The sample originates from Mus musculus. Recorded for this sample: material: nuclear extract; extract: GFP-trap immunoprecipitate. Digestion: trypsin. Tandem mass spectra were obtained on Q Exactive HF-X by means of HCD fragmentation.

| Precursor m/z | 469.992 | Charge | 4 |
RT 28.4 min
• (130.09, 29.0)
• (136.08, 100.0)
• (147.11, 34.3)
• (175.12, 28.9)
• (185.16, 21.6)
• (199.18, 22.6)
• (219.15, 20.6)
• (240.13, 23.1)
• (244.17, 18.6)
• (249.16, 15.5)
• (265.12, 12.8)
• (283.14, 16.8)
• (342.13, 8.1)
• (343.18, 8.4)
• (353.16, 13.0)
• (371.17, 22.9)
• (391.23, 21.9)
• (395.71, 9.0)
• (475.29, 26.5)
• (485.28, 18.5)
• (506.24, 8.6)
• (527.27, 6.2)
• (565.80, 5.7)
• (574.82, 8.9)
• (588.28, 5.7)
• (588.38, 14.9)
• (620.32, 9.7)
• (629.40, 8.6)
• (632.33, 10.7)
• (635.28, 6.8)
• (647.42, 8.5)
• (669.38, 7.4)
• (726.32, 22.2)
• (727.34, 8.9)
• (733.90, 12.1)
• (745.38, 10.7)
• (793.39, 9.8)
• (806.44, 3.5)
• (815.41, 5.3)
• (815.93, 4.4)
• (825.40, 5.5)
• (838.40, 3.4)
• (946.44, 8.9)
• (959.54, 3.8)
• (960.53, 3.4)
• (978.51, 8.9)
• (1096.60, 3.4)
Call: QKMPEDGLSEDKKPFK
Certainty: strong
Molecular formula: C82H133N21O27S
Share of listed intensity explained: 28%
Cleavages seen: 7 of 15
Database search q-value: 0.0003
Source protein: Caldesmon 1 (Cald1, E9QA15)
Neutral mass: 1875.939 Da
Fragment assignments:
147.11	y1
130.09	y1-NH3
240.13	b2-NH3
371.17	b3-NH3
391.23	y3
632.33	y11++
745.38	y13++
574.82	y10++
978.51	y8
647.42	y5
342.13	internal-PED
565.80	y10-H2O++
960.53	y8-H2O